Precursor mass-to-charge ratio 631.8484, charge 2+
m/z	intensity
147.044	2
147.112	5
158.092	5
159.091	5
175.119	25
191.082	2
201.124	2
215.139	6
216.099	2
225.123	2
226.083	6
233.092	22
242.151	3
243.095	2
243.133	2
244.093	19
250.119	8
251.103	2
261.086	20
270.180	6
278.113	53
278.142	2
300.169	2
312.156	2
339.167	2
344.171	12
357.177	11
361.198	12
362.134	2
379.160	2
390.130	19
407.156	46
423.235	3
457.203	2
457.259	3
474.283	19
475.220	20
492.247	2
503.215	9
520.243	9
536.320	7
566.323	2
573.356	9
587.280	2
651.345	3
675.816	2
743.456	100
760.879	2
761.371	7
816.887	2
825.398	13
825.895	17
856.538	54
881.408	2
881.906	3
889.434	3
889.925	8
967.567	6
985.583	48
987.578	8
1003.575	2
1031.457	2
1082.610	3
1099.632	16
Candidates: {"YNELLGVLWR": "99%"}
Molecular formula: C60H91N15O15
Calculated monoisotopic mass: 1261.6819 Da
Matched intensity: 77%
Cleavages seen: 8 of 9
Source protein: Siderophore biosynthesis protein IucC (B9G79_10995, A0A1Z3N9B7)
Location: 349-358
Stretches of unproven order: L5-G6
Ion assignments: 175.119: y1; 361.198: y2; 474.283: y3; 573.356: y4; 743.456: y6; 856.538: y7; 985.583: y8; 1099.632: y9; 278.113: b2; 407.156: b3; 520.243: b4; 158.092: y1-NH3; 344.171: y2-NH3; 457.259: y3-NH3; 967.567: y8-H2O; 261.086: b2-NH3; 390.130: b3-NH3; 503.215: b4-NH3; 250.119: a2; 379.160: a3; 492.247: a4; 215.139: int(EL-CO); 216.099: int(NE-CO); 225.123: int(EL-H2O); 226.083: int(NE-H2O); 243.133: int(EL); 244.093: int(NE); 270.180: int(LGV); 300.169: int(LW); 339.167: int(NEL-H2O); 357.177: int(NEL); 159.091: immonium W

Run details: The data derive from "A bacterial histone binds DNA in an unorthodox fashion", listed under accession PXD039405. Proteins were subjected to digestion with trypsin. Fragmentation mode: HCD.